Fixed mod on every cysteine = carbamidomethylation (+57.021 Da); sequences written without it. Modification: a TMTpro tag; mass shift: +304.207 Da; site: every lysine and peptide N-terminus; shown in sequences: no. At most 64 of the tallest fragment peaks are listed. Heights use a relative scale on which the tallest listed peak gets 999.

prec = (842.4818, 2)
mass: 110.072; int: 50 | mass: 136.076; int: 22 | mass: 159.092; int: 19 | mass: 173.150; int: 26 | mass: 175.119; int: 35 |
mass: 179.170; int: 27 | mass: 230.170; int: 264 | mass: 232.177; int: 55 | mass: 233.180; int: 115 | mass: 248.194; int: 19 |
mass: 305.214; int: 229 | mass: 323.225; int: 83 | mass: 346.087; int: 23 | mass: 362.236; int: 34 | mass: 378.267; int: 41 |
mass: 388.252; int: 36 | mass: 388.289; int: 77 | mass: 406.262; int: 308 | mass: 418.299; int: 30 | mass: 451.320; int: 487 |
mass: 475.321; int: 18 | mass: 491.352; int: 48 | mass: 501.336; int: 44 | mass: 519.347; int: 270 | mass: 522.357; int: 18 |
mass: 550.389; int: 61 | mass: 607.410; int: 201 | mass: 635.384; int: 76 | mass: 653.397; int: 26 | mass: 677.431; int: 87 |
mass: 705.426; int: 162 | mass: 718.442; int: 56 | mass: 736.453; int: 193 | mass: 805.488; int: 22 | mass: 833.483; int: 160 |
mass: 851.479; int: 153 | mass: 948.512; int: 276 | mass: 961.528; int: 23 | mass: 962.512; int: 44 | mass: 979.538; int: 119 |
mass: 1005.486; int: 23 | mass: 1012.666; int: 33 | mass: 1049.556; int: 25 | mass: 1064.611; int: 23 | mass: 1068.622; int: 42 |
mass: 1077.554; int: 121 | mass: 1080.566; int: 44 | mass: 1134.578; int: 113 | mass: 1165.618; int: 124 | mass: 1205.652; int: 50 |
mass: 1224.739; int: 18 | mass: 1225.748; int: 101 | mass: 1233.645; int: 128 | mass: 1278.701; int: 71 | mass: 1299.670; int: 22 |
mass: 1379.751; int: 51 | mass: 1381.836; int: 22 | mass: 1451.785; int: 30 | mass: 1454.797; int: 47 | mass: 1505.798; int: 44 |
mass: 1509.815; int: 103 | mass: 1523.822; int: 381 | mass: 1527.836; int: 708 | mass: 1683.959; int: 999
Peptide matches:
1) TLWQDEGVK (99%)
Mods: only the fixed ones
Formula: C64[13C]14H124N14[15N]4O22
Precursor mass error: +0.1 ppm
Matched intensity: 63%
Bond coverage: 8 of 8
Precursor neutral mass: 1682.949 Da
Assigned peaks: 1683.96 (precursor) | 451.32 (y1) | 406.26 (b1) | 948.51 (b5) | 519.35 (b2) | 305.21 (intact tag) | 607.41 (y3) | 736.45 (y4) | 705.43 (b3) | 833.48 (b4) | 851.48 (y5) | 1233.65 (b8) | 1165.62 (y7) | 1077.55 (b6) | 979.54 (y6) | 1134.58 (b7) | 677.43 (a3) | 1278.70 (y8) | 550.39 (y2) | 718.44 (y4-H2O) | 1205.65 (a8) | 491.35 (a2) | 962.51 (y6-NH3) | 501.34 (b2-H2O) | 378.27 (a1) | 1049.56 (a6) | 961.53 (y6-H2O) | 805.49 (a4) | 159.09 (immonium W)

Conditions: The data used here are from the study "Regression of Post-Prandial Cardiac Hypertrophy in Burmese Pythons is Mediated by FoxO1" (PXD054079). Organism of origin: Python bivittatus. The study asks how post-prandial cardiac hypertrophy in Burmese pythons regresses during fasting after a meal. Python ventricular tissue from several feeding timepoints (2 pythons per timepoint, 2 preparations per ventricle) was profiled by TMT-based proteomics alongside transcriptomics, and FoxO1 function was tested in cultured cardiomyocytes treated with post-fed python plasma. Experimental condition: material: heart ventricle tissue; mixed: pooled feeding timepoints (TMT multiplex). Proteolytic enzyme: trypsin. What were the spectra measured on? Q Exactive HF-X. Peaks come from MaxQuant's processed lists, in which most multiply charged fragments are given as 1+.